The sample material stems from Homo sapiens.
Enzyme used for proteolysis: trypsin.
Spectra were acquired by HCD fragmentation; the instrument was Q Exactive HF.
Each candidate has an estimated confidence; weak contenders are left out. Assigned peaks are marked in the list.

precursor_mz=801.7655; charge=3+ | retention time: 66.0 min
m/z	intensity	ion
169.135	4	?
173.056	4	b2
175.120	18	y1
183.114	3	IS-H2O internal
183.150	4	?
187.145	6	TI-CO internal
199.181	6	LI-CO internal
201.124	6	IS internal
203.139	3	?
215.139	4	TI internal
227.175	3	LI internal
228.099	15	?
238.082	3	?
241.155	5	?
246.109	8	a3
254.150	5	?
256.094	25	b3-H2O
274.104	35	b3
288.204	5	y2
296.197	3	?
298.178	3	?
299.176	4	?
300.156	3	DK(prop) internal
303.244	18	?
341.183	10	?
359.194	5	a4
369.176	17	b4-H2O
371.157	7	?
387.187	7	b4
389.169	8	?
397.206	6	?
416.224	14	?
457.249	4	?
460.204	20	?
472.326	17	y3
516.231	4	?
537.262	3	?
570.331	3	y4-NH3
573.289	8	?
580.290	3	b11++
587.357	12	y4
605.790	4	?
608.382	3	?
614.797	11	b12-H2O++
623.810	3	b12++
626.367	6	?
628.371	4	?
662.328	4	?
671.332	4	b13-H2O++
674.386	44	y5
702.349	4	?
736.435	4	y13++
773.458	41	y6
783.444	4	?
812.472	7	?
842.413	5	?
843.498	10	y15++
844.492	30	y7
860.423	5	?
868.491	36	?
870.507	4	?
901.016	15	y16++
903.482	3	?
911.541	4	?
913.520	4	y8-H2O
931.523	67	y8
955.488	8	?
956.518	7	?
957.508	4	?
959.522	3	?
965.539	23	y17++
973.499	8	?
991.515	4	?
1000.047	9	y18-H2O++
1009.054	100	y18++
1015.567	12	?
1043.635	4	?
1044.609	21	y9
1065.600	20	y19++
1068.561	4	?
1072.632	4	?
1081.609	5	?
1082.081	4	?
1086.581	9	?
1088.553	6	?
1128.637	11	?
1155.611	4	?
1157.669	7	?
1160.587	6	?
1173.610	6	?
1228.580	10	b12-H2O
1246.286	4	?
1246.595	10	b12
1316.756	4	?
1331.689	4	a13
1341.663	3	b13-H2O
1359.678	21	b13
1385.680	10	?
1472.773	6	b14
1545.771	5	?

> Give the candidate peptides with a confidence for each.
#1 DGTISEDTIRASLISAVSDK(prop)LR | highly likely

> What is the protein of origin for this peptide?
Tumor susceptibility gene 101 protein (TSG101, Q99816), residues 218 to 239.

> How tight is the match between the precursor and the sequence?
We calculate m/z 801.7624, so the error is +3.9 ppm.